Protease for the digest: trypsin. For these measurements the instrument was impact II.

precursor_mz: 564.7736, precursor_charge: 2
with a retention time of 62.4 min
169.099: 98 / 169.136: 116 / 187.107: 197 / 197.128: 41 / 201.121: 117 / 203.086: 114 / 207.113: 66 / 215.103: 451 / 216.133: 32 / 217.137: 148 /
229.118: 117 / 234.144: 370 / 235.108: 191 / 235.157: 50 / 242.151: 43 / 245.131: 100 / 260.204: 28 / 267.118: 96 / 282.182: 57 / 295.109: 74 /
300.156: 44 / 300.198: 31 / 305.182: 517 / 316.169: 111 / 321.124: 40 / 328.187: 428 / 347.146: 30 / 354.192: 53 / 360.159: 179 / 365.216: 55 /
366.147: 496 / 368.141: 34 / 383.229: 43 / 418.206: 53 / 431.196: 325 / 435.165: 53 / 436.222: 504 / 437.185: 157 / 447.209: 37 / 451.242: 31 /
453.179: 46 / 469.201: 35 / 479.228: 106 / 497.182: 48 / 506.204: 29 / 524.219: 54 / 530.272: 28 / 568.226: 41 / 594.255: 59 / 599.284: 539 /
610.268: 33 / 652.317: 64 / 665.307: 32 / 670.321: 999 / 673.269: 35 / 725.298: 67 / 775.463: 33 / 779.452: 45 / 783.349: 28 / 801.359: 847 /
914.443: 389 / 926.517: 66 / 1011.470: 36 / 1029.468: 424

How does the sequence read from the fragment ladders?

A precursor at m/z 564.7736 with charge 2+ means a neutral mass of 1127.533 Da.

Take water plus a proton (19.018) as the start and read the y series from the C-terminus:
y2 234.144: +215.126 = possibly K + S (order not shown)
y3 305.182: +71.038 = A
y4 436.222: +131.040 = M
y5 599.284: +163.062 = Y
y6 670.321: +71.037 = A
y7 801.359: +131.038 = M
y8 914.443: +113.084 = L/I
y9 1029.468: +115.025 = D
From the last y ion up to MH+: 99.07 = V

The b series is read from the N-terminus and starts from a proton (1.007):
b2 215.103: +214.096 = possibly D + V (order not shown)
b3 328.187: +113.084 = L/I
b5 530.272: +202.085 = possibly A + M, or C + V, or T + T (order not shown)

Together the steps give VDLMAYMA{215.126}, with each open stretch written as its mass. Each L may be isoleucine.

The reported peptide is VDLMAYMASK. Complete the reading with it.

SK weighs 215.127, for the gap of 215.126.
The whole peptide comes to 1127.536 Da, against 1127.533 measured.

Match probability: 99%
Peak labels: y2 234.14 | y3 305.18 | y4 436.22 | y5 599.28 | y6 670.32 | y7 801.36 | y8 914.44 | y9 1029.47 | b2 215.10 | b3 328.19 | b5 530.27 | y2-H2O 216.13 | y4-H2O 418.21 | y6-H2O 652.32 | y7-H2O 783.35 | y9-H2O 1011.47 | a2 187.11 | internal MA 203.09 | internal AY-CO 207.11 | internal LM-CO 217.14 | internal DL 229.12 | internal AY 235.11 | internal LM 245.13 | internal YM-CO 267.12 | internal YM 295.11 | internal LMA 316.17 | internal DLM 360.16 | internal MAY 366.15 | internal DLMA 431.20 | internal AYMA 437.19 | internal YMAS 453.18 | internal LMAY 479.23